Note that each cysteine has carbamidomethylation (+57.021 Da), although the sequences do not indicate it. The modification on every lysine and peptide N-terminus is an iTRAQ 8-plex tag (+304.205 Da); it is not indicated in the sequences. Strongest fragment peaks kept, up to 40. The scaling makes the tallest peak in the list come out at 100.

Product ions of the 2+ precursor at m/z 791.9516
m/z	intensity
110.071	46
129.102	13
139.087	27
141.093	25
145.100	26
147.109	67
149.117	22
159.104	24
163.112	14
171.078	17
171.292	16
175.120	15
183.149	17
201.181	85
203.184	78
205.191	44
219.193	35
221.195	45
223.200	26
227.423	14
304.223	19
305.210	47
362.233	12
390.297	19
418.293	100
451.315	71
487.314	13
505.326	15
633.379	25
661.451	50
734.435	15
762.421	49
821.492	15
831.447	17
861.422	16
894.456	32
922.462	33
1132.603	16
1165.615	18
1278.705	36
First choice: LSQECPIK (confidence 0.99)
Elemental formula: C55[13C]14H119N17[15N]2O20S | Monoisotopic mass: 1581.9010 Da | Error: -7.8 ppm | Share of listed intensity explained: 41% | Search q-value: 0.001 | Observed mass: 1581.889 Da | Order not fixed by the main ion series: P6-I7
Assigned peaks: 451.315: y1, 661.451: y3, 821.492: y4, 1165.615: y7, 418.293: b1, 505.326: b2, 633.379: b3, 762.421: b4, 922.462: b5, 1132.603: b7, 487.314: b2-H2O, 390.297: a1, 734.435: a4, 894.456: a5, 305.210: whole tag

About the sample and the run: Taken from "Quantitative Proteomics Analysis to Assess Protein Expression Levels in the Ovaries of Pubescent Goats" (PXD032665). The sample was prepared from Capra hircus. Digestion of the proteins employed trypsin. Source instrument: Q Exactive HF.